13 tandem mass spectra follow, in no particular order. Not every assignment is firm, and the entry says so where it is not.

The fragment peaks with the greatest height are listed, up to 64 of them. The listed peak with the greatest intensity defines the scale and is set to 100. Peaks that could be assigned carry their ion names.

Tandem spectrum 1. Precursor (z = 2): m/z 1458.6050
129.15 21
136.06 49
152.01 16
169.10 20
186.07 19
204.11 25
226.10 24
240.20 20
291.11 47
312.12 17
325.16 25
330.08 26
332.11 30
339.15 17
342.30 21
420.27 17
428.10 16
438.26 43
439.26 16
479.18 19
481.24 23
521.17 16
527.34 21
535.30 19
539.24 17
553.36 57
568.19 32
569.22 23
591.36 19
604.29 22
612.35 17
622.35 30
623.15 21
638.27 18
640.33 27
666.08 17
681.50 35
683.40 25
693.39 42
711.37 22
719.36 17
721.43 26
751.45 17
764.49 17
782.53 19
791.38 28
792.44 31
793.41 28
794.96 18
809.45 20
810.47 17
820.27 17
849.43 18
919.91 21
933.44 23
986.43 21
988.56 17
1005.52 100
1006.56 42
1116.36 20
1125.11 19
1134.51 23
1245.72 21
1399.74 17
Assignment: no peptide assigned

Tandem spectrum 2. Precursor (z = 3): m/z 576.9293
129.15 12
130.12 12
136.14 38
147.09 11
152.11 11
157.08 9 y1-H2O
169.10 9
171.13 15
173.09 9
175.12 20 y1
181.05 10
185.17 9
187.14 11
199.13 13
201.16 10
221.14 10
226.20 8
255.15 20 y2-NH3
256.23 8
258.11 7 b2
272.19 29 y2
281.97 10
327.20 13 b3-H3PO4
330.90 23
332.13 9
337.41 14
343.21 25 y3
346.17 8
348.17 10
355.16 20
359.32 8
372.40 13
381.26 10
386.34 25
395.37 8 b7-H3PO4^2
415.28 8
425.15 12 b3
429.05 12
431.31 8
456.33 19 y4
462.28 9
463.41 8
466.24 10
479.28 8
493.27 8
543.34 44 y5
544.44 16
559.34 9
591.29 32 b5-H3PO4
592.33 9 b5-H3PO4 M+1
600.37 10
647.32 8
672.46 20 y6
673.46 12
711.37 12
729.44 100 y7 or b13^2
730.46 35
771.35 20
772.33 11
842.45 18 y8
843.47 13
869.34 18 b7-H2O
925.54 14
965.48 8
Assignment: TRS(ph)PS(ph)PTLGESLAPR - leaning; alternatively TRS(ph)PSPT(ph)LGESLAPR - doubtful
Source protein: Pleckstrin homology-like domain family B member 1 (Phldb1, Q6PDH0)

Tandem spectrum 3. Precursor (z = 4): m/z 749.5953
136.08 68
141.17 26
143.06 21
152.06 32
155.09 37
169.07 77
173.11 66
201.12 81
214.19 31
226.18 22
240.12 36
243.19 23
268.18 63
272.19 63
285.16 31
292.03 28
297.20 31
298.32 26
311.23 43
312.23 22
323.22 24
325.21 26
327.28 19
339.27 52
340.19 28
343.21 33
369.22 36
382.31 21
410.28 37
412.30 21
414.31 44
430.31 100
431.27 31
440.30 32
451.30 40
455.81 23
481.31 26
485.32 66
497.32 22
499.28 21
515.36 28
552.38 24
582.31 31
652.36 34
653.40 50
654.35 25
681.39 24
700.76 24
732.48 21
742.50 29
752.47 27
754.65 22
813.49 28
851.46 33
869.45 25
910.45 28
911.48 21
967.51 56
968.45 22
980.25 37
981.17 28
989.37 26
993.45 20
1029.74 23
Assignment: unidentified

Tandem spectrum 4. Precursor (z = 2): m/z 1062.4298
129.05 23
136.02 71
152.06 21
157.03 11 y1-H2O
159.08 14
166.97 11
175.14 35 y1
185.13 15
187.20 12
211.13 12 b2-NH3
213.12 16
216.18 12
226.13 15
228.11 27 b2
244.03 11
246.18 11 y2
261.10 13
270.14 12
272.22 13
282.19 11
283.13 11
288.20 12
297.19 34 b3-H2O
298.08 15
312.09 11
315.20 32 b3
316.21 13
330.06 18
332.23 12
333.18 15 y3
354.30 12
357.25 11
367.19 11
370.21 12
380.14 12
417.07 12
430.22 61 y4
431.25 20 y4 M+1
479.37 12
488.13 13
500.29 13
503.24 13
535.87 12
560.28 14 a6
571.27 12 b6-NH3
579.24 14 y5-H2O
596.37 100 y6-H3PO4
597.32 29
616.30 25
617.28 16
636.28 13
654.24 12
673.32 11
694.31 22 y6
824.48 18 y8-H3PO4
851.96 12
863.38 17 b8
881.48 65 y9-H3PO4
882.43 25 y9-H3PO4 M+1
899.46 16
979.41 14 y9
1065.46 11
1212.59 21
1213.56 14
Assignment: INSVSSQFS(ph)DGPMPS(ph)PSAR - leaning; alternatively INSVSS(ph)QFSDGPMPS(ph)PSAR - doubtful; alternatively INSVS(ph)SQFSDGPMPS(ph)PSAR - doubtful
Source protein: Receptor-type tyrosine-protein phosphatase N2 (Ptprn2, P80560)

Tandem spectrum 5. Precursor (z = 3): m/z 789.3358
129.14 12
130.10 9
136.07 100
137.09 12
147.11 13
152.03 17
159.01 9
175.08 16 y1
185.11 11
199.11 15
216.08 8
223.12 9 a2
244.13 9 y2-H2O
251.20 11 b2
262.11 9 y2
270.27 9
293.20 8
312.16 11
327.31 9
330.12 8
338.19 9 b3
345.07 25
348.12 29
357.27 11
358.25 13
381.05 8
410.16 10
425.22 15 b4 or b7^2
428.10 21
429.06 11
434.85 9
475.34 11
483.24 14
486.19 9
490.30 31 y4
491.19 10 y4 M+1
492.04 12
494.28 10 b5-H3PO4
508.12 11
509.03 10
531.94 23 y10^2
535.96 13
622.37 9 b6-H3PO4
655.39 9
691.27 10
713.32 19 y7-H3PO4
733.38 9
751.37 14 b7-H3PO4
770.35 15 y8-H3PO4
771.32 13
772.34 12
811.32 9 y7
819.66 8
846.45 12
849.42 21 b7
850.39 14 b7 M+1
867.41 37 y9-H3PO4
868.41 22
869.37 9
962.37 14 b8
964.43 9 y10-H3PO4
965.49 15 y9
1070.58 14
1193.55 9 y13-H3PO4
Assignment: HISSS(ph)QELLGDGPPGPGS(ph)PMSR - tentative; alternatively HISS(ph)SQELLGDGPPGPGS(ph)PMSR - tentative; alternatively HIS(ph)SSQELLGDGPPGPGS(ph)PMSR - doubtful
Source protein: Caskin-1 (Caskin1, Q6P9K8)

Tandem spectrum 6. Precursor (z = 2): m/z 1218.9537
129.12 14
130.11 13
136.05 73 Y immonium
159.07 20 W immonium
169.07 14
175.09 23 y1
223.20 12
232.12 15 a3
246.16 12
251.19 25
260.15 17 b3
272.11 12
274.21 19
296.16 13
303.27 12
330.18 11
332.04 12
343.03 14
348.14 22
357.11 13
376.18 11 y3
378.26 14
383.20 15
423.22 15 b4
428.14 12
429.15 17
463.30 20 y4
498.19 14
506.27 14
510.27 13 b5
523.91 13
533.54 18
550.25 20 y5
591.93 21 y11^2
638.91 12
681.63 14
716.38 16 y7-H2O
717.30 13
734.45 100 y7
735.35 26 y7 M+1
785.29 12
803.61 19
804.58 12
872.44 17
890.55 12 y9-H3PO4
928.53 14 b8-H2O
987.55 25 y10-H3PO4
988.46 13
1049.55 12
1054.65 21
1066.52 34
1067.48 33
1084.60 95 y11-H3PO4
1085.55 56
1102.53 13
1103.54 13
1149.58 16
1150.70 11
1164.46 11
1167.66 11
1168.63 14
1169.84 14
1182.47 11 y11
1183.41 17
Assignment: GSDYSWSYQT(ph)PPSS(ph)PSSSNSR - tentative; alternatively GSDYSWS(ph)YQTPPSS(ph)PSSSNSR - doubtful; alternatively GSDYSWSYQT(ph)PPS(ph)SPSSSNSR - doubtful
Source protein: Protein MTSS 2 (Mtss2, Q6P9S0)

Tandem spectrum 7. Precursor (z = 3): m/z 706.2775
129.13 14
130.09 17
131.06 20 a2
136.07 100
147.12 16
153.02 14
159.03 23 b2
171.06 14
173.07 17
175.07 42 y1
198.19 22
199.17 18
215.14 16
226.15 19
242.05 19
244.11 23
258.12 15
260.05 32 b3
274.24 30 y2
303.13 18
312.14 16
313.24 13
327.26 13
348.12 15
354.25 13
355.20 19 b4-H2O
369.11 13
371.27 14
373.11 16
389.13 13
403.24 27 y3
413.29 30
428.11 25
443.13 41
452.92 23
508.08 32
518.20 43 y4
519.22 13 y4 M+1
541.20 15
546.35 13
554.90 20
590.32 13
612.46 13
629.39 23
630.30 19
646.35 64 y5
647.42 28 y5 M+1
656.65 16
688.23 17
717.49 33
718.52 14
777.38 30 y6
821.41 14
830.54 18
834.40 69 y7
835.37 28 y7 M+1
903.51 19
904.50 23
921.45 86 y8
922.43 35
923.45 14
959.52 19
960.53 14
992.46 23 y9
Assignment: SATLSS(ph)TES(ph)TASGMQDEVR - doubtful; alternatively SATLSST(ph)ES(ph)TASGMQDEVR - doubtful; alternatively SATLSSTES(ph)T(ph)ASGMQDEVR - doubtful; alternatively SATLS(ph)STES(ph)TASGMQDEVR - doubtful

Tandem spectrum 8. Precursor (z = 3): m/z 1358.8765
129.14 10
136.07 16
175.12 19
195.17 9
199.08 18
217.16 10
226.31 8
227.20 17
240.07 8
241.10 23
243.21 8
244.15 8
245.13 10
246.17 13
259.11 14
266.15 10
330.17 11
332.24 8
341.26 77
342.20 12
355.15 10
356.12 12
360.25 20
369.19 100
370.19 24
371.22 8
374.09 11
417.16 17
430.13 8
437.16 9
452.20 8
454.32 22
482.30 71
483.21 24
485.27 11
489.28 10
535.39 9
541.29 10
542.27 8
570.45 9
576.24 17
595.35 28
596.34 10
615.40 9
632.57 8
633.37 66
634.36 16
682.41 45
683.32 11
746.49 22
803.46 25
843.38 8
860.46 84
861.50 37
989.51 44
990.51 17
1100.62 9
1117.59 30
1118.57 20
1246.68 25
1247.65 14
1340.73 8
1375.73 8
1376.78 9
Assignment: no reliable match

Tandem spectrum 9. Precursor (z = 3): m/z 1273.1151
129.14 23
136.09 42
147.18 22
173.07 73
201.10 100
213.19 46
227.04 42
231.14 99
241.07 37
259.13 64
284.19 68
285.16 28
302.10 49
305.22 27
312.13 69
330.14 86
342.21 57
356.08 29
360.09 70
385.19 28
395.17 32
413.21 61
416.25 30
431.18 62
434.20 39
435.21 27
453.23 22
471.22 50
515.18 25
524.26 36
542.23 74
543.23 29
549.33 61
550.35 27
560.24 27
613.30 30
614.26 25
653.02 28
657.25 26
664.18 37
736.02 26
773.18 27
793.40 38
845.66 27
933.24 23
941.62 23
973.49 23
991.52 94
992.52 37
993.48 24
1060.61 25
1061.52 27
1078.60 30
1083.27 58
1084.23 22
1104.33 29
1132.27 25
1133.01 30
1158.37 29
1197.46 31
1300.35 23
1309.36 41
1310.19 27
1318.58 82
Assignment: unassigned

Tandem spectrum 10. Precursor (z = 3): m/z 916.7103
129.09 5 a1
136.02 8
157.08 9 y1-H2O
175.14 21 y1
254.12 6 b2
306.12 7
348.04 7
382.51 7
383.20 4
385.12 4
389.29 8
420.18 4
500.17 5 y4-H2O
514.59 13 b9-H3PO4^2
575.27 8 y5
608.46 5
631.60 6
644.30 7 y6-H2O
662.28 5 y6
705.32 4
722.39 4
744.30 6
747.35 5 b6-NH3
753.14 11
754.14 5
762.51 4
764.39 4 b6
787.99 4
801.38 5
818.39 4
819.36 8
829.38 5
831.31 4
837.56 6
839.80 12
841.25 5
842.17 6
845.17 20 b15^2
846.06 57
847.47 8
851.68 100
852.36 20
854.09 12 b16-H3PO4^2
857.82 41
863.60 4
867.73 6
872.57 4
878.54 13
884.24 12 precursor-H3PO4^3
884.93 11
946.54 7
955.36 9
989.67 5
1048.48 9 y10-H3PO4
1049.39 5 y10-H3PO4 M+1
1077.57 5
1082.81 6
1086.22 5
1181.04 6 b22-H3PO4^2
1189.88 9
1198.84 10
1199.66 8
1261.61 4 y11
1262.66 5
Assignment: RPKPERPPS(ph)TSSSDSDS(ph)DSGEVDR - doubtful; alternatively RPKPERPPS(ph)TSSSDSDSDS(ph)GEVDR - doubtful; alternatively RPKPERPPST(ph)SSSDSDS(ph)DSGEVDR - doubtful; alternatively RPKPERPPST(ph)SSSDSDSDS(ph)GEVDR - doubtful

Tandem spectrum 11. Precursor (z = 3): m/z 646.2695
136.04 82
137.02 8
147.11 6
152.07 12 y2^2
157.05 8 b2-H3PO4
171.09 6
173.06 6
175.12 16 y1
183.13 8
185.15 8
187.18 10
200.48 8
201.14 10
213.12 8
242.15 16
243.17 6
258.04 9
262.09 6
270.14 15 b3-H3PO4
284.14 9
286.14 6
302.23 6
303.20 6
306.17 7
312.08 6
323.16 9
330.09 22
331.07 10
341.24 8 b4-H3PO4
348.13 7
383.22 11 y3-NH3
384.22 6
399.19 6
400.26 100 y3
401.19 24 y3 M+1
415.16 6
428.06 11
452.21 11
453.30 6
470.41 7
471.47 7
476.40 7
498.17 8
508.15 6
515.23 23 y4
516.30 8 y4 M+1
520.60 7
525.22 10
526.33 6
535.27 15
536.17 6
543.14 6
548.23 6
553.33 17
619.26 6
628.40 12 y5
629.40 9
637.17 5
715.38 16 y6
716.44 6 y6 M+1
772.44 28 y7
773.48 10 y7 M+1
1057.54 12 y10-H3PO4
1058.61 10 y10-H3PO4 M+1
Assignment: SS(ph)LAETLDST(ph)GSLDPQR - tentative; alternatively S(ph)SLAETLDST(ph)GSLDPQR - doubtful; alternatively SS(ph)LAETLDS(ph)TGSLDPQR - doubtful; alternatively S(ph)SLAETLDS(ph)TGSLDPQR - doubtful
Source protein: Solute carrier family 23 member 2 (Slc23a2, Q9EPR4)

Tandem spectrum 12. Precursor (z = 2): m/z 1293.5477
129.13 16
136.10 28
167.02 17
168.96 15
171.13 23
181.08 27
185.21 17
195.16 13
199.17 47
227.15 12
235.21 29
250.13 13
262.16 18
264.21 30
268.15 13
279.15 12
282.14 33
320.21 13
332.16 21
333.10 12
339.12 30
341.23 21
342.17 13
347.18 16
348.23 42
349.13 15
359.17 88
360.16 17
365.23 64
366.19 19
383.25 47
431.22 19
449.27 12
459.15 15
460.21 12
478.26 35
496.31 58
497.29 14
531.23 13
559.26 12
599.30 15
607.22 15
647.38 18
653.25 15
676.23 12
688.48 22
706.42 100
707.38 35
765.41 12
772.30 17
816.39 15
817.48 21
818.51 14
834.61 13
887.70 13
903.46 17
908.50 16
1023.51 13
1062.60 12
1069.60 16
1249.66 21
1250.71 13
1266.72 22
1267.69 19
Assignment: not identified

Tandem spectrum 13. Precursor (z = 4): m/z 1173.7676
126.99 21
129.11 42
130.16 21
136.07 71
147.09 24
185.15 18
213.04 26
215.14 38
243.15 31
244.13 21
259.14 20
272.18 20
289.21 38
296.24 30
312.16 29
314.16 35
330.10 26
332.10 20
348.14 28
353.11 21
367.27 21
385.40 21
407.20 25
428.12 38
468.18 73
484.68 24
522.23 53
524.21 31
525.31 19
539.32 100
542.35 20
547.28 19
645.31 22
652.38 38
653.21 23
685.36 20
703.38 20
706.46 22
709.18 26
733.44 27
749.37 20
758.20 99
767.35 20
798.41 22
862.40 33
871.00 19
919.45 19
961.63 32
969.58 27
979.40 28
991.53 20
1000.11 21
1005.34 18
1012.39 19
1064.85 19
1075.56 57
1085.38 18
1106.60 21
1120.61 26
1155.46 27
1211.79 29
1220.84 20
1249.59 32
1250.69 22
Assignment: unassigned

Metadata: Biological source: Mus musculus. Measurements were performed with Orbitrap Fusion Lumos as the instrument. Fragment m/z values are accurate only to about 0.5.